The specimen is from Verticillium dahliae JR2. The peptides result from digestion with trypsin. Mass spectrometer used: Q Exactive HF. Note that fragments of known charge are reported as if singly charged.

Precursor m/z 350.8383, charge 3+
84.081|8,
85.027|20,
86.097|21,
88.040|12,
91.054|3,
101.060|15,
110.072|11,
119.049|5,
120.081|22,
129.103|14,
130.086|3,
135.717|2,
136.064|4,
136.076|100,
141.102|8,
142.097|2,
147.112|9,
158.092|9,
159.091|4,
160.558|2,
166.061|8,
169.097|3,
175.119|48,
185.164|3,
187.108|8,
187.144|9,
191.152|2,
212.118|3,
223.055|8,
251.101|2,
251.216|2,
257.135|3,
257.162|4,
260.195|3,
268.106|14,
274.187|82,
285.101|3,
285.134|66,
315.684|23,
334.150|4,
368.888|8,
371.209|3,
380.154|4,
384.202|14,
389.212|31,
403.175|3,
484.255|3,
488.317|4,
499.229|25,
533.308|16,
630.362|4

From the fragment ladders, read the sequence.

With a charge of 3+, the precursor at m/z 350.8383 amounts to 1049.493 Da as a neutral molecule.

In the y series, reading runs from the C-terminus and begins at water plus a proton (19.018):
y1 175.119: +156.101 = R
y2 274.187: +99.068 = V
y3 389.212: +115.025 = D
Beyond the last y ion, up to the whole peptide (MH+): 661.29 = a stretch of undetermined residues

Reading from the N-terminal end, the b series starts at a proton (1.007):
b2 285.134: +284.127 = possibly F + H
b3 384.202: +99.068 = V
b4 499.229: +115.027 = D

Given the precursor mass, the b ion at 499.229 and the y ion at 389.212 break bonds that are 163.07 apart: Y

Result: [284.127 Da]VDYDVR, incomplete where a mass is shown.

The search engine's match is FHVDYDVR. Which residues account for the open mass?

The gap of 284.127 is FH, calculated 284.127.
The whole peptide comes to 1049.493 Da, against 1049.493 measured.

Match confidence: confident
What each peak is: 88.040 immonium D | 110.072 immonium H | 120.081 immonium F | 136.076 immonium Y | 158.092 y1-NH3 | 175.119 y1 | 257.162 y2-NH3 | 274.187 y2 | 285.134 b2 | 380.154 b6-H2O(2+) | 384.202 b3 | 389.212 y3 | 499.229 b4